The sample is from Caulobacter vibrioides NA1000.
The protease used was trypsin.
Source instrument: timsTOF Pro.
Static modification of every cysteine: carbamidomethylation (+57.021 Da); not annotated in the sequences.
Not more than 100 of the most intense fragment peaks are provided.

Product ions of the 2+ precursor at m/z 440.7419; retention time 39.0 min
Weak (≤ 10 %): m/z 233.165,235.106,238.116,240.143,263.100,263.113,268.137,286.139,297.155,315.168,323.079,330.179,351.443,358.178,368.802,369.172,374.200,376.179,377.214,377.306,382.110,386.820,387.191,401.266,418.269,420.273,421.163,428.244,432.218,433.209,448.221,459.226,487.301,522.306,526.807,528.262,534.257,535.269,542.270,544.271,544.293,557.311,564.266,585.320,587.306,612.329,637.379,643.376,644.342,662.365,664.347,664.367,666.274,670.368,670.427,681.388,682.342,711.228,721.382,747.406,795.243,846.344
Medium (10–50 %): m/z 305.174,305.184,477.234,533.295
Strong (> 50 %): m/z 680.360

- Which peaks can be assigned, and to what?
  305.18 y3 +TGK; 418.27 y4 +L; 533.30 y5 +D; 680.36 y6 +F; 330.18 b3-H2O; 387.19 internal-DLTG; 477.23 internal-FDLT

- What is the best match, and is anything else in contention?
  1) SLFDLTGK (prob. 0.95)

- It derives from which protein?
  D-xylose 1-dehydrogenase (CCNA_03172, A0A0H3CCJ8), residues 2 to 9.

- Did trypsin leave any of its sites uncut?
  Zero.

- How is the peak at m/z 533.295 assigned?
  The ion y5 gives the peak at m/z 533.295; it corresponds to the last 5 residues (DLTGK), charge 1+.

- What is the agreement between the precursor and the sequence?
  Compared with the calculated m/z (440.7424), the error amounts to -1.1 ppm.